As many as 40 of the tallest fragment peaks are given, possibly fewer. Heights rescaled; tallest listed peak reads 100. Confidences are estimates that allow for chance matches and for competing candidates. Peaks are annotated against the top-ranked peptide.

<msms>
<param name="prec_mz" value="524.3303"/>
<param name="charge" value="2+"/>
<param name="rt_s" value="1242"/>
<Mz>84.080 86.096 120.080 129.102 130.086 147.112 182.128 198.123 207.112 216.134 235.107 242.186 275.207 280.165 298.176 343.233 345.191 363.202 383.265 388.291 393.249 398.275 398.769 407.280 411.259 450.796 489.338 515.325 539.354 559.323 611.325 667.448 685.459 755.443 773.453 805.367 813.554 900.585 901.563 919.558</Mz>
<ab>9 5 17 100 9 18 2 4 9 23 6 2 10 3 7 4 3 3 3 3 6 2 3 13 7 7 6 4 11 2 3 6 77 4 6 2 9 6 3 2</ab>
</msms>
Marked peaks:
* 84.080 = imm. K-NH3
* 86.096 = imm. L/I
* 120.080 = imm. F
* 129.102 = y1-H2O
* 130.086 = y1-NH3
* 147.112 = y1
* 198.123 = SK-H2O internal
* 207.112 = a2
* 216.134 = SK internal
* 235.107 = b2
* 242.186 = IK internal
* 275.207 = y2
* 280.165 = b5(2+)
* 298.176 = PVT internal
* 343.233 = y6(2+)
* 345.191 = b3-H2O
* 363.202 = b3
* 388.291 = y3
* 398.275 = y7-H2O(2+)
* 398.769 = y7-NH3(2+)
* 407.280 = y7(2+)
* 411.259 = PVTI internal
* 450.796 = y8(2+)
* 489.338 = y4
* 515.325 = precursor-H2O(2+)
* 539.354 = PVTIK internal
* 559.323 = b5
* 667.448 = y6-H2O
* 685.459 = y6
* 755.443 = b7-H2O
* 773.453 = b7
* 813.554 = y7
* 900.585 = y8
Potential peptides:
* FSKPVTIKK [secure, 99%]
Mods: none
Intensity explained: 95%
Cleavages seen: 7 of 8
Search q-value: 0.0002
Neutral mass: 1046.646 Da
Order not shown by the fragments: P4-V5

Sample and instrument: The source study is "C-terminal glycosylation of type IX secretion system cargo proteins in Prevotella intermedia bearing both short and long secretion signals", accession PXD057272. Taxonomy: Prevotella intermedia ATCC 25611 = DSM 20706. Sample details: strain: ATCC 25611; medium: brain-heart infusion and tryptic soy broth with hemin, vitamin K and cysteine; time: 24 h growth. Digestion enzyme: trypsin. The spectra come from Orbitrap Fusion Lumos, and fragmentation was by HCD.